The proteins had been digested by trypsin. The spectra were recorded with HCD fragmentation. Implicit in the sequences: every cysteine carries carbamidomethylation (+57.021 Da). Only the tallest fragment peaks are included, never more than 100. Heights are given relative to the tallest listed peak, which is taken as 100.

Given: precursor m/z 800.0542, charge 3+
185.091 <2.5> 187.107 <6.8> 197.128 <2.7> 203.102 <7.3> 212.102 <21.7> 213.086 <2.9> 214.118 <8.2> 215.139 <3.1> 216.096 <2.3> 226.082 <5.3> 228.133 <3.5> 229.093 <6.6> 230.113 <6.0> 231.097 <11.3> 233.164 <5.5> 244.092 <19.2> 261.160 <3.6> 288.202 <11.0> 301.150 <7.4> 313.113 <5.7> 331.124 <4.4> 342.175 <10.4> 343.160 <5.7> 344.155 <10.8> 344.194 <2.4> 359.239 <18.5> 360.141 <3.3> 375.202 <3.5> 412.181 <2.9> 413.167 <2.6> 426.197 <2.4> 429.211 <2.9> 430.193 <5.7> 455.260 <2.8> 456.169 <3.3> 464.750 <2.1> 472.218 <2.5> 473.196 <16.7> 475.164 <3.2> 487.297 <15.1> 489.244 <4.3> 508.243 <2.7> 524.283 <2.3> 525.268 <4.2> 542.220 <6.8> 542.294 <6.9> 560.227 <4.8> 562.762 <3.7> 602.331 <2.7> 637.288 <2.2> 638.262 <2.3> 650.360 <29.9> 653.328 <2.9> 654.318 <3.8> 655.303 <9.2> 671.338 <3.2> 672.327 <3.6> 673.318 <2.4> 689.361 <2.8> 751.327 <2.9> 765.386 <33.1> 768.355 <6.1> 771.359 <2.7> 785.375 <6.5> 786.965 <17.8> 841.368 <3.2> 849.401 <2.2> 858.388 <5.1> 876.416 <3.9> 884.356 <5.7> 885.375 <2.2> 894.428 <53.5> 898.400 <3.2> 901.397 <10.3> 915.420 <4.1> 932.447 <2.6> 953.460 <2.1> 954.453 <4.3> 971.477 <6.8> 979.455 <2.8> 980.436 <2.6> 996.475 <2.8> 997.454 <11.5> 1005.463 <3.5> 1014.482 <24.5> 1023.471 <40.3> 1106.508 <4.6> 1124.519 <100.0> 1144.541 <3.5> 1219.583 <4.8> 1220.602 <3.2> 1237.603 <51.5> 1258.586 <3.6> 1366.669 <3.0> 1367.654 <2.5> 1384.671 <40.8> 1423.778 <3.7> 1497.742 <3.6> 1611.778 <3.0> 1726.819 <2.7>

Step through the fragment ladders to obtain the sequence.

The neutral mass of the precursor (m/z 800.0542, 3+) is 2397.141 Da.

y series (read from the C-terminus; start 19.018, water plus a proton):
y2 288.202: +269.184 = a gap (could be L/I + R, in either order)
y3 359.239: +71.037 = A
y4 487.297: +128.058 = Q
y5 650.360: +163.063 = Y
y6 765.386: +115.026 = D
y7 894.428: +129.042 = E
y8 1023.471: +129.043 = E
y9 1124.519: +101.048 = T
y10 1237.603: +113.084 = L/I
y11 1384.671: +147.068 = F
y12 1497.742: +113.071 = L/I
From the final y ion to the full peptide (MH+): 900.41 = unidentified residues

b ladder as read from the N-terminus, with a proton (1.007) as the base:
b2 230.113: +229.106 = a gap (could be Q + T, in either order)
b3 344.155: +114.042 = N
b4 473.196: +129.041 = E
b5 560.227: +87.031 = S
b6 673.318: +113.091 = L/I
b8 901.397: +228.079 = a gap (could be M + P, or N + N, in either order)
b9 1014.482: +113.085 = L/I

These steps get as far as [gap 229.106]NESL[gap 228.079]LFLTEEDYQA[gap 269.184], leaving the gaps open. Mass does not tell L from I, so L stands for either.

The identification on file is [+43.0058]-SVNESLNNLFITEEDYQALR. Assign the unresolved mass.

[+43.0058]-SV accounts for the 229.106 gap (calc. 229.106).
NN accounts for the 228.079 gap (calc. 228.086).
LR accounts for the 269.184 gap (calc. 269.185).
Peptide mass: 2397.145 Da (calculated).

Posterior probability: 99%
Annotation: IT-H2O internal = 197.128; TE-CO internal = 203.102; b2-H2O = 212.102; TE-H2O internal = 213.086; VN internal = 214.118; IT internal = 215.139; NE-CO internal = 216.096; NE-H2O internal = 226.082; LN internal = 228.133; NN internal = 229.093; b2 = 230.113; TE internal = 231.097; LF-CO internal = 233.164; NE internal = 244.092; LF internal = 261.160; y2 = 288.202; NES-H2O internal = 313.113; NES internal = 331.124; LNN internal = 342.175; VNE internal = 343.160; b3 = 344.155; y3 = 359.239; TEE internal = 360.141; NLF internal = 375.202; VNES internal = 430.193; LNNL internal = 455.260; b4-NH3 = 456.169; b4 = 473.196; TEED internal = 475.164; y4 = 487.297; NNLF internal = 489.244; b5-H2O = 542.220; b5 = 560.227; y9^2 = 562.762; y5 = 650.360; b6-H2O = 655.303; b6 = 673.318; y6 = 765.386; y7-H2O = 876.416; y7 = 894.428; b8 = 901.397; b9-H2O = 996.475; b9-NH3 = 997.454; y8-H2O = 1005.463; b9 = 1014.482; y8 = 1023.471; y9-H2O = 1106.508; y9 = 1124.519; y10-H2O = 1219.583; y10 = 1237.603; y11-H2O = 1366.669; y11-NH3 = 1367.654; y11 = 1384.671; y12 = 1497.742